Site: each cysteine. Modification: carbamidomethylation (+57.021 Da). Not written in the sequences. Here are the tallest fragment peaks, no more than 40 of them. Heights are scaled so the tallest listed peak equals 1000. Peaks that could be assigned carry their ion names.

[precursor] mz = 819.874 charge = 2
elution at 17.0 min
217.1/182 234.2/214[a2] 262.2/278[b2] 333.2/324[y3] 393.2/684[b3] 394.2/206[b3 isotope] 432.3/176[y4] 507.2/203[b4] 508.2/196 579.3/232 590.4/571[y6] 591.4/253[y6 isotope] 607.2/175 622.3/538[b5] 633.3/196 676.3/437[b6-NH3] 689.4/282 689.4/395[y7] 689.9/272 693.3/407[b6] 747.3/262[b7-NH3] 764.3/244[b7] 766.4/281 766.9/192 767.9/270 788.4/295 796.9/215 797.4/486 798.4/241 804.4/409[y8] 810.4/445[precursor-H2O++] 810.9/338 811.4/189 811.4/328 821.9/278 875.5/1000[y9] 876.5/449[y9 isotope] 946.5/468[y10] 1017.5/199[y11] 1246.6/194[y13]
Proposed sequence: NFMNDAAADVSAVDAK
Chance of being right: 99%
Mods: none | Formula: C68H107N19O26S | Calculated monoisotopic mass: 1637.7355 Da | Backbone bonds with an ion: 11 of 15 | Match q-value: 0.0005 | Protein match: Nucleoporin NUP188 (NUP188, P52593) | Peptide ends: one end was not made by the enzyme | Order taken from the database: N1-F2, S11-A12, D14-K16

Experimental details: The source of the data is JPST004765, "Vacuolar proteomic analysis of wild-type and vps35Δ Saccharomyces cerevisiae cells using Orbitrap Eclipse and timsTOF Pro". Taxon: Saccharomyces cerevisiae. Recorded for this sample: strain: BY4741; material: isolated vacuoles; genotype: vps35 deletion; time: stationary phase. The peptides come from proteins digested with trypsin. Fragment tolerance: 0.5 m/z.